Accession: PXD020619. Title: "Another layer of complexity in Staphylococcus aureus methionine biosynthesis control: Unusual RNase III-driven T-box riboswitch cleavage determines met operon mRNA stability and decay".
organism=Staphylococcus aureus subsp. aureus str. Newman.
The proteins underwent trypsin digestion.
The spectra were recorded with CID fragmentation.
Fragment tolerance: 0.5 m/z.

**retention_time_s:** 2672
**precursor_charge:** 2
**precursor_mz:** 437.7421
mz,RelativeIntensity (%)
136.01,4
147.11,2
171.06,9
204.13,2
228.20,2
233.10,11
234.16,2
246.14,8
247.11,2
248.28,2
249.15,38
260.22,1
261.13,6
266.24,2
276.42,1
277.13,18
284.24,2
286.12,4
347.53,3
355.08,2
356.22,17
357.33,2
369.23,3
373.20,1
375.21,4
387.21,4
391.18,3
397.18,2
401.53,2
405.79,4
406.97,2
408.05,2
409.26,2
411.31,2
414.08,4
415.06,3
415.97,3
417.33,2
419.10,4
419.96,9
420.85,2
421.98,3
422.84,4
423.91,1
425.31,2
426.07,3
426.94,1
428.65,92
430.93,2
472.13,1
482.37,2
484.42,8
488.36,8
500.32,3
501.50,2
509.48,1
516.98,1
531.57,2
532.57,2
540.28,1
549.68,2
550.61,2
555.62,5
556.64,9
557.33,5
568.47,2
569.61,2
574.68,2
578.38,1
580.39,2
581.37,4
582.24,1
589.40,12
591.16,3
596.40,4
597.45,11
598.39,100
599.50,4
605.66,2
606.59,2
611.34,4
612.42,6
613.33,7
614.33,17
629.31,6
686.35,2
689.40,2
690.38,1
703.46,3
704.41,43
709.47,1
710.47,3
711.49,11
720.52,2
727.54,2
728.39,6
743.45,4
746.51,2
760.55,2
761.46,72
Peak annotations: 136.01 imm. Y; 171.06 b2; 228.20 b3; 428.65 p-18^2; 500.32 y4-18; 629.31 y5-18; 686.35 y6-18; 704.41 y6; 720.52 b7; 743.45 y7-18; 761.46 y7
Best hit: LGGEYTVK(+8.01) 98%
Monoisotopic mass: 873.4687 Da
Error: +1.0 ppm
Cleavages seen: 4 of 7
From protein: Phage repressor (NWMN_1812, A0A0H3K9C9)